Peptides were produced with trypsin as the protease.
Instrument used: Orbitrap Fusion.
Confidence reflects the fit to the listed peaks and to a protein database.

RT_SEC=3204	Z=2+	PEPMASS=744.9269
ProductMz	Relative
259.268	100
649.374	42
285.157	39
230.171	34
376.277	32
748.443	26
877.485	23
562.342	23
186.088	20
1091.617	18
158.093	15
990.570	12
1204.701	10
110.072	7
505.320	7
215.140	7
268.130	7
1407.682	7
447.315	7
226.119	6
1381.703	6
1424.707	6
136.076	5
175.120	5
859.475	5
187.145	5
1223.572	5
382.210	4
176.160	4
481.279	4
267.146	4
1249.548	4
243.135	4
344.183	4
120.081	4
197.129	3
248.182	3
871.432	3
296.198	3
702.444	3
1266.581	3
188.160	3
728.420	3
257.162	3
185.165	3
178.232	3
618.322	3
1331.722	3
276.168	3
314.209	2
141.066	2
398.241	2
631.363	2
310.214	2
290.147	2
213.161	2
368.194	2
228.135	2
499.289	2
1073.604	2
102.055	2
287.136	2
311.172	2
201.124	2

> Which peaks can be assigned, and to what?
102.055 imm E; 158.093 a_2; 185.165 internal VI-CO; 186.088 b_2; 187.145 internal IT-CO; 197.129 internal IT-H2O; 213.161 internal VI; 215.140 internal IT; 230.171 tag ion; 243.135 internal LE; 257.162 a_3; 267.146 b_3-H2O; 268.130 b_3-NH3; 285.157 b_3; 296.198 internal VIT-H2O; 314.209 internal VIT; 344.183 internal TLE; 376.277 y_1; 398.241 b_4; 481.279 b_5-H2O; 499.289 b_5; 505.320 y_2; 562.342 y_3; 631.363 y_4-H2O; 649.374 y_4; 748.443 y_5; 859.475 y_6-H2O; 877.485 y_6; 990.570 y_7; 1073.604 y_8-H2O; 1091.617 y_8; 1204.701 y_9

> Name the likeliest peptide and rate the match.
NAVITLEVSGEK[TMT6plex] (confidence 0.99)

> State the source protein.
General stress protein Ctc (ctc, P14194), residues 57 to 68.

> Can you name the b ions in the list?
b2, b3, b4 and b5.

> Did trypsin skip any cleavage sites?
There are none.